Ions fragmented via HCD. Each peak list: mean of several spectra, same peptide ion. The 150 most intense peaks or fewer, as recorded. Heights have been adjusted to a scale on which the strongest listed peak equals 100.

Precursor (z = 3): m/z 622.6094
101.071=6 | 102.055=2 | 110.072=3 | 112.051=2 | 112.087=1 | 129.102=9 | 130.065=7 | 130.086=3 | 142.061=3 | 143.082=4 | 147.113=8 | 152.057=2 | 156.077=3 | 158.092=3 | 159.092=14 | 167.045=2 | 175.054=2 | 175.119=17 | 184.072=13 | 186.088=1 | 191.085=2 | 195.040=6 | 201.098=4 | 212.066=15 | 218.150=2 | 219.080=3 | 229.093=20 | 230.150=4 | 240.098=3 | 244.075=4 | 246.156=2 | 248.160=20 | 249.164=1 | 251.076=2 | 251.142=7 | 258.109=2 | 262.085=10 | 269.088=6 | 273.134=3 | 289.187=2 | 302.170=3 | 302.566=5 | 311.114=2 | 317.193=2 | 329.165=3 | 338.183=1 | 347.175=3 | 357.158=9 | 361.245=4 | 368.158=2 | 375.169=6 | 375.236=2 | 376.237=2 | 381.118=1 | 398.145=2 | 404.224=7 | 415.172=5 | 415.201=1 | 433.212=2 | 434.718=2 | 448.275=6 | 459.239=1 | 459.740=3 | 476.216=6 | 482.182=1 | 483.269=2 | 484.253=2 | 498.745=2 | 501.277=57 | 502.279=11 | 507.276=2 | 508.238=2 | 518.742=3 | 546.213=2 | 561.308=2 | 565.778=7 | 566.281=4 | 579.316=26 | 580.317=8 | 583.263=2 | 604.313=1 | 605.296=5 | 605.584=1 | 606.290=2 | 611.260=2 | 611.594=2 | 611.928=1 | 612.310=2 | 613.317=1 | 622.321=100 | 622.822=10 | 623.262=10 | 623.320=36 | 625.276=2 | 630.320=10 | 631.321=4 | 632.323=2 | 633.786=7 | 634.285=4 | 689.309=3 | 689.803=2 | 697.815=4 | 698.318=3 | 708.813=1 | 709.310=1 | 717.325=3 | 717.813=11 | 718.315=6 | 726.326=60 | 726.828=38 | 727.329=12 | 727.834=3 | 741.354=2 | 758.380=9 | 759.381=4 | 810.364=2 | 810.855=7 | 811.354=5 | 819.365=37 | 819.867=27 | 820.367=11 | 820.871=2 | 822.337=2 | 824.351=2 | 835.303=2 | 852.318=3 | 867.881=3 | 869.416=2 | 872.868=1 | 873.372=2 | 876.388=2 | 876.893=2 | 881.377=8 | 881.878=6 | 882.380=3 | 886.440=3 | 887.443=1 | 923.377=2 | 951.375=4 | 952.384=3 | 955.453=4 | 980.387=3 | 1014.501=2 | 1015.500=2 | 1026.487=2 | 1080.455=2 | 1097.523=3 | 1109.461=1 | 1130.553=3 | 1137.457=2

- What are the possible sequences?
  NNWGQTEQQQEPSAAR + a sodium ion in place of a proton (+21.982 Da) (site open)
Confidence: 0.99

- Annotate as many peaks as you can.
  175.119 [y1]; 246.156 [y2]; 317.193 [y3]; 404.224 [y4]; 501.277 [y5]; 251.142 [y5++]; 630.320 [y6]; 758.380 [y7]; 886.440 [y8]; 1014.501 [y9]; 583.263 [y10++]; 633.786 [y11++]; 697.815 [y12++]; 726.326 [y13++]; 819.365 [y14++]; 876.388 [y15++]; 229.093 [b2]; 415.172 [b3]; 852.318 [b7]; 980.387 [b8]; 158.092 [y1-NH3]; 483.269 [y5-H2O]; 484.253 [y5-NH3]; 612.310 [y6-H2O]; 741.354 [y7-NH3]; 869.416 [y8-NH3]; 434.718 [y8-H2O++]; 498.745 [y9-H2O++]; 625.276 [y11-NH3++]; 689.309 [y12-NH3++]; 717.325 [y13-H2O++]; 717.813 [y13-NH3++]; 810.364 [y14-H2O++]; 810.855 [y14-NH3++]; 867.881 [y15-NH3++]; 212.066 [b2-NH3]; 398.145 [b3-NH3]; 835.303 [b7-NH3]; 201.098 [a2]; 952.384 [a8]; 143.082 [internal AA]; 186.088 [internal GQ]; 240.098 [internal QE-H2O]; 258.109 [internal QE]; 101.071 [imm. Q]; 102.055 [imm. E]; 112.087 [imm. R-NH3]; 159.092 [imm. W]; 502.279 [y5 M+1]; 613.317 [y6-H2O M+1]; 631.321 [y6 M+1]; 632.323 [y6 M+2]; 634.285 [y11++ M+1]; 689.803 [y12-NH3++ M+1]; 698.318 [y12++ M+1]; 718.315 [y13-NH3++ M+1]; 726.828 [y13++ M+1]; 727.329 [y13++ M+2]; 727.834 [y13++ M+3]; 759.381 [y7 M+1]; 811.354 [y14-NH3++ M+1]; 819.867 [y14++ M+1]; 820.367 [y14++ M+2]; 820.871 [y14++ M+3]; 876.893 [y15++ M+1]; 887.443 [y8 M+1]; 1015.500 [y9 M+1]

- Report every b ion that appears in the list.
  b2, b3, b7 and b8.

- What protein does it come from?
  ATP-dependent protease ATPase subunit HslU (hslU, P0A6H5), residues 141 to 156.

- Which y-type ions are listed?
  y1, y2, y3, y4, y5, y6, y7, y8, y9, y10, y11, y12, y13, y14 and y15.

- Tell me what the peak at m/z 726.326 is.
  You are looking at y13++ at m/z 726.326, which corresponds to the last 13 residues (GQTEQQQEPSAAR), charge 2+.